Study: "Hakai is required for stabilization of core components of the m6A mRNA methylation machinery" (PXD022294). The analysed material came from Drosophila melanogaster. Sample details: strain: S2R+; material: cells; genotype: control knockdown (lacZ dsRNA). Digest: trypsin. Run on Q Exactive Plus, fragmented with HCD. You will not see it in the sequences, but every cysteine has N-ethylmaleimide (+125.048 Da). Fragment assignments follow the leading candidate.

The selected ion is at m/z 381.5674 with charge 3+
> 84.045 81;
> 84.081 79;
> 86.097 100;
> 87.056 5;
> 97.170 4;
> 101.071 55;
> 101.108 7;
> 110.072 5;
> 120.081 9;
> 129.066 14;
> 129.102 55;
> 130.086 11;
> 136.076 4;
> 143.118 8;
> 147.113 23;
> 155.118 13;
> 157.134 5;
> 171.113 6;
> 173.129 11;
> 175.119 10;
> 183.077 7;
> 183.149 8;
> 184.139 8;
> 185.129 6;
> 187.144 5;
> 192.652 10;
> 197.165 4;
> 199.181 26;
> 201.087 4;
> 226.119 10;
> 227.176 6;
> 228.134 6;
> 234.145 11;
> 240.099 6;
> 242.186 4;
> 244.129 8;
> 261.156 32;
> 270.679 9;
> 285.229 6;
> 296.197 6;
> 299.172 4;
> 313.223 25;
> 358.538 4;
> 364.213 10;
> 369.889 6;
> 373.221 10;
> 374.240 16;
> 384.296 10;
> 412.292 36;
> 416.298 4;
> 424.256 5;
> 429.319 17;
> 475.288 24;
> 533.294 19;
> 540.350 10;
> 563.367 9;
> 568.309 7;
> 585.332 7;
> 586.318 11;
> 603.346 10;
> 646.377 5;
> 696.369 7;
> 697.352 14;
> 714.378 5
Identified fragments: 84.045 = imm Q-NH3 | 84.081 = imm K-NH3 | 86.097 = imm L/I | 87.056 = imm N | 101.071 = imm Q | 101.108 = a1 | 129.102 = y1-H2O | 130.086 = y1-NH3 | 147.113 = y1 | 242.186 = b2 | 244.129 = y2-NH3 | 261.156 = y2 | 270.679 = b5(2+) | 285.229 = a3 | 296.197 = b3-NH3 | 299.172 = internal-AVQ | 313.223 = b3 | 374.240 = y3 | 384.296 = a4 | 412.292 = b4 | 475.288 = y4 | 540.350 = b5 | 585.332 = y5-H2O | 586.318 = y5-NH3 | 603.346 = y5 | 714.378 = y6-NH3
Possible sequences:
#1 KIAVQQTLNK: almost certain, 99%
PTMs: none
Elemental formula: C50H91N15O15
Mass error: -1.3 ppm
Share of listed intensity explained: 67%
Cleavages seen: 8 of 9
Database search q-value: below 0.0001
Measured neutral mass: 1141.680 Da